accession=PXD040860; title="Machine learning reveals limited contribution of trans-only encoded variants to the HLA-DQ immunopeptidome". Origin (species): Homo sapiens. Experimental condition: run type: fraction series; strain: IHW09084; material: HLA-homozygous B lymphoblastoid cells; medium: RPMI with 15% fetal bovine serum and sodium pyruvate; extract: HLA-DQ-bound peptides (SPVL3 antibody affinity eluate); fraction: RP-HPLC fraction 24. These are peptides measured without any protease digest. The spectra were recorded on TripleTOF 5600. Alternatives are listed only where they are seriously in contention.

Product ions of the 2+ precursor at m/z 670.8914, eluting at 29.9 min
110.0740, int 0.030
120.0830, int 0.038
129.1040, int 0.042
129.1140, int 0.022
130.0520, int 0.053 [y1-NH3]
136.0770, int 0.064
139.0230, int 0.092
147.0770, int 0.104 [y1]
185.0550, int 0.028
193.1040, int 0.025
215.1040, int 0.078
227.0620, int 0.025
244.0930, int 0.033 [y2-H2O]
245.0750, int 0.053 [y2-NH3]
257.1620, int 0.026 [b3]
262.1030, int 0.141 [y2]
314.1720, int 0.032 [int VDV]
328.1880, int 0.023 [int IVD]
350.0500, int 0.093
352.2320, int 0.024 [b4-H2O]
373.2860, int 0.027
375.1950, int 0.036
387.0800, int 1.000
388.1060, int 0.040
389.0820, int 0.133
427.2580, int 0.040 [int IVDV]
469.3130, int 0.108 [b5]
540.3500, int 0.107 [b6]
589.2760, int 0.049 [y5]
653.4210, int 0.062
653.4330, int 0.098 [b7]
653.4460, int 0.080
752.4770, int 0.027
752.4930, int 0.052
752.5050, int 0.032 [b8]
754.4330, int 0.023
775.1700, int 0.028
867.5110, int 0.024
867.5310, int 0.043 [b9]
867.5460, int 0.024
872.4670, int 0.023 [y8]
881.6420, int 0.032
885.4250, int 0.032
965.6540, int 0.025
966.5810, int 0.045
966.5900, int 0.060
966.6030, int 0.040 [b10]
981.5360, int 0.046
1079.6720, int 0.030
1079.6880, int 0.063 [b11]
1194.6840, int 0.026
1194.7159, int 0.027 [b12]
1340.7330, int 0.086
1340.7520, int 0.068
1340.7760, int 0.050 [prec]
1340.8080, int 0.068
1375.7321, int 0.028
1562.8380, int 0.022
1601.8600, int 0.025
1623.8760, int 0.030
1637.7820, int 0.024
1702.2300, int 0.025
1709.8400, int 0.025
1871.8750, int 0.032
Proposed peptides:
  AGKLVAIVDVIDQ (0.99)
Modifications: none; Formula: C60H105N15O19; Cleavages seen: 9 of 12; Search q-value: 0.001; Protein: Large ribosomal subunit protein eL14 (RPL14, P50914); Location: 21-33; Precursor neutral mass: 1339.768 Da